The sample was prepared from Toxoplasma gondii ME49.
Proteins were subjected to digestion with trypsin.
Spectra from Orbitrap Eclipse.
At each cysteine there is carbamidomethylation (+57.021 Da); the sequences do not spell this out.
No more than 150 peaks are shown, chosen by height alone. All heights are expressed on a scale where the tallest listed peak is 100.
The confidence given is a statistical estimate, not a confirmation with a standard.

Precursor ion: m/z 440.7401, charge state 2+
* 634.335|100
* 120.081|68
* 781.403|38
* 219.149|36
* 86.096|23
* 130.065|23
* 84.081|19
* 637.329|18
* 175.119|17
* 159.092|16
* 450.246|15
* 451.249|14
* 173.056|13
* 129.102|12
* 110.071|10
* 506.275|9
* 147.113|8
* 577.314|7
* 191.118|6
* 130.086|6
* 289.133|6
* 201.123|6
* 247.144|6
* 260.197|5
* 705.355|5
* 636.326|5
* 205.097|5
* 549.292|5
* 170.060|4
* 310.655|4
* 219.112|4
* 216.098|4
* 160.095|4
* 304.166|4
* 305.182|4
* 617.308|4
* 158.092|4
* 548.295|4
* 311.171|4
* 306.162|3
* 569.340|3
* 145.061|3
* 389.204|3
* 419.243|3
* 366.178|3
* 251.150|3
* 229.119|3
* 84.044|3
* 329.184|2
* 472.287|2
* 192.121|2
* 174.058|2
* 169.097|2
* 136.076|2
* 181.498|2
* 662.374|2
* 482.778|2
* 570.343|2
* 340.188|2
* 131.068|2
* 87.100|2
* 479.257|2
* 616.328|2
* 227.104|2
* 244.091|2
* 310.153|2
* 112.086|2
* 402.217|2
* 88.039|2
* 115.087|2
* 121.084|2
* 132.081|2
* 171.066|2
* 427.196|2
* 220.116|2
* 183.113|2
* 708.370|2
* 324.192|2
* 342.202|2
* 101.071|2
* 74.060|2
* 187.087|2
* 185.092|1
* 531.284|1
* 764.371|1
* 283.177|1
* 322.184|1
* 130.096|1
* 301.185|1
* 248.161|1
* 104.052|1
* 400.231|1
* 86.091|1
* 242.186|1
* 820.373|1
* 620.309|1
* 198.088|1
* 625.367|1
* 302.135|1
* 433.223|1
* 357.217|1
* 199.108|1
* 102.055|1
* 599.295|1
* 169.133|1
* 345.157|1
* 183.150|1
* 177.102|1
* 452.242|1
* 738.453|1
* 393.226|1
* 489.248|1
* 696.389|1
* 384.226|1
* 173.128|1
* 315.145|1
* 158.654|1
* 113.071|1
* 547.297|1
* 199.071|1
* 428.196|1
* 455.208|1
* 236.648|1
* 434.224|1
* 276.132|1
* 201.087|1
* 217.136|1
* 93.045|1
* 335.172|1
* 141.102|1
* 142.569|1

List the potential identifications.
VFGASLMR [firm]

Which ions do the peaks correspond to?
y6 at 634.335, imm F at 120.081, y7 at 781.403, a2 at 219.149, imm L/I at 86.096, y1 at 175.119, y4 at 506.275, y5 at 577.314, y2-NH3 at 289.133, internal-SL at 201.123, b2 at 247.144, internal-FG at 205.097, internal-GAS at 216.098, b3 at 304.166, y6-NH3 at 617.308, y1-NH3 at 158.092, y2 at 306.162, y3 at 419.243, internal-GASL at 329.184, imm L/I 13C at 87.100, y6-H2O at 616.328, imm R-NH3 at 112.086, y3-NH3 at 402.217, imm F 13C at 121.084, internal-SL-H2O at 183.113, y7-NH3 at 764.371, imm M at 104.052, internal-GAS-H2O at 198.088, internal-FG-CO at 177.102, y4-NH3 at 489.248, internal-SL-CO at 173.128, internal-FGA at 276.132
Likely interfering peptide: HSTTPLLPPLSR (3+, m/z 440.25): b4 at 427.196, y4 at 472.287, y5 at 569.340, b6 at 637.329